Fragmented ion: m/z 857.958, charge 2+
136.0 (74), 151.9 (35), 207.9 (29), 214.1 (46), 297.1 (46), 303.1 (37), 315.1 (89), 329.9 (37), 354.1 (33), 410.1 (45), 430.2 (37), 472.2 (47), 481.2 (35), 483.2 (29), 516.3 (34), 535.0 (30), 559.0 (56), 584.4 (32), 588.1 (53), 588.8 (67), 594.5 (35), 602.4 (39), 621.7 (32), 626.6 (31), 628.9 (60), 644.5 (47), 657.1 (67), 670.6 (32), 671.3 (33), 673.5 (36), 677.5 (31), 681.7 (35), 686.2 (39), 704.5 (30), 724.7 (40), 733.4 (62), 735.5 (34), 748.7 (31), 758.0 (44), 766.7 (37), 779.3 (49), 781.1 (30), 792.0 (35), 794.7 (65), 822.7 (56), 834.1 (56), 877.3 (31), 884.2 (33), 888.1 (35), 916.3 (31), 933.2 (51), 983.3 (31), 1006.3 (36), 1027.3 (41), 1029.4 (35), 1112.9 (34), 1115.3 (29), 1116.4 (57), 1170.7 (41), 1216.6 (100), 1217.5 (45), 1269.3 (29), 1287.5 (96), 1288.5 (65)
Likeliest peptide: NVTLATAQQSLEAAAAR
Match confidence: 0.99
Modifications: none
Share of listed intensity explained: 27%
Bonds covered: 8 of 16
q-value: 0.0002
Labelled peaks: 214.1 (b2), 297.1 (b3-H2O), 315.1 (b3), 410.1 (b4-H2O), 481.2 (b5-H2O), 588.1 (y6), 644.5 (y13^2), 671.3 (b7), 916.3 (y9), 1115.3 (y11), 1216.6 (y12), 1217.5 (y12 13C), 1287.5 (y13), 1288.5 (y13 13C)

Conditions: Organism(s): Cupriavidus necator H16. Experimental condition: strain: H16 (ATCC 17699); material: cell pellet; medium: defined minimal medium DSM 55 modified. For digestion, trypsin was used. Analysis was carried out on Orbitrap Fusion Lumos. Fragment masses are of low resolution, good to about 0.5 m/z.